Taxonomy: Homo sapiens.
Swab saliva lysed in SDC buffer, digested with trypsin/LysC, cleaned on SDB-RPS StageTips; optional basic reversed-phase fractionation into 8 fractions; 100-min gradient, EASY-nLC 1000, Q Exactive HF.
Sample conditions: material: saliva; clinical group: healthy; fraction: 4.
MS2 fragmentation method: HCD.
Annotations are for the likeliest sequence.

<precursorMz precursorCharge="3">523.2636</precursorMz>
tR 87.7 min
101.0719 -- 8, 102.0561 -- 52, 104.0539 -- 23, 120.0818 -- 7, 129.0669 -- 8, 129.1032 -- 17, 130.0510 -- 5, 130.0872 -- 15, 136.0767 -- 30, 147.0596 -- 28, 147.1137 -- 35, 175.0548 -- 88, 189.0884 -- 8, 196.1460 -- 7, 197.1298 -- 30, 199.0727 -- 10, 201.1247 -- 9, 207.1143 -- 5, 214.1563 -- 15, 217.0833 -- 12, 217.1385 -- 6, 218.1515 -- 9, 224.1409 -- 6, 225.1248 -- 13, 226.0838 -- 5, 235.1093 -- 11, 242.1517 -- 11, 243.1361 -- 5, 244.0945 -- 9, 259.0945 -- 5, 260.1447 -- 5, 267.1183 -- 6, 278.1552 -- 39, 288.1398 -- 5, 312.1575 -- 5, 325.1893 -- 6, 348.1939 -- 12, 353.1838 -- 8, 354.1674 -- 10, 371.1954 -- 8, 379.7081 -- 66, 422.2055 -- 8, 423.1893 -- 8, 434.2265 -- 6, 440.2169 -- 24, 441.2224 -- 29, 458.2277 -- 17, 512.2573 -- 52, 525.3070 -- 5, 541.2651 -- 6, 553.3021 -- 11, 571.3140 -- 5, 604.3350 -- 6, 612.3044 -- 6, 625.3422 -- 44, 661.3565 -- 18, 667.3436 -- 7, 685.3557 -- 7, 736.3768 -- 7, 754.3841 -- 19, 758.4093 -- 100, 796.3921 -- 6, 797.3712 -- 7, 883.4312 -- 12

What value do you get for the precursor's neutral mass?
The m/z less the proton mass (1.00728), all multiplied by 3, is 1566.769 Da.

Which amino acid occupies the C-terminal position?
Lysine, symbol K.

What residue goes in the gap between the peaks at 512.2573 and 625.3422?
The observed gap, 113.0849, agrees with the residue mass of leucine or isoleucine (L/I), 113.0841.

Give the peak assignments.
a1 = 101.0719; E immonium = 102.0561; M immonium = 104.0539; y1-H2O = 129.1032; y1-NH3 = 130.0872; Y immonium = 136.0767; y1 = 147.1137; int ES-CO = 189.0884; int ES-H2O = 199.0727; int SL = 201.1247; int AY-CO = 207.1143; a2 = 214.1563; int ES = 217.0833; b2-H2O = 224.1409; b2-NH3 = 225.1248; int NE-H2O = 226.0838; int AY = 235.1093; b2 = 242.1517; int IE = 243.1361; int NE = 244.0945; int EE = 259.0945; y2-H2O = 260.1447; y2 = 278.1552; int LAY = 348.1939; b3-H2O = 353.1838; b3-NH3 = 354.1674; b3 = 371.1954; b4-H2O = 440.2169; y3 = 441.2224; b4 = 458.2277; y4 = 512.2573; b5-H2O = 553.3021; b5 = 571.3140; y5 = 625.3422; b6-H2O = 667.3436; b6 = 685.3557; y6-H2O = 736.3768; y6 = 754.3841; b7-H2O = 796.3921; b7-NH3 = 797.3712; y7 = 883.4312

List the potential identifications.
QIESLNEELAYMK (99%)

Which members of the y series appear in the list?
y1, y2, y3, y4, y5, y6 and y7.

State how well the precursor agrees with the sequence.
The theoretical value, m/z 523.2606, yields a relative error of +5.7 ppm.

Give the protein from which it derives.
Keratin, type I cytoskeletal 12 (KRT12, Q99456), residues 252 to 264 (shared; other genes: 1).

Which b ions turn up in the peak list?
b2, b3, b4, b5 and b6.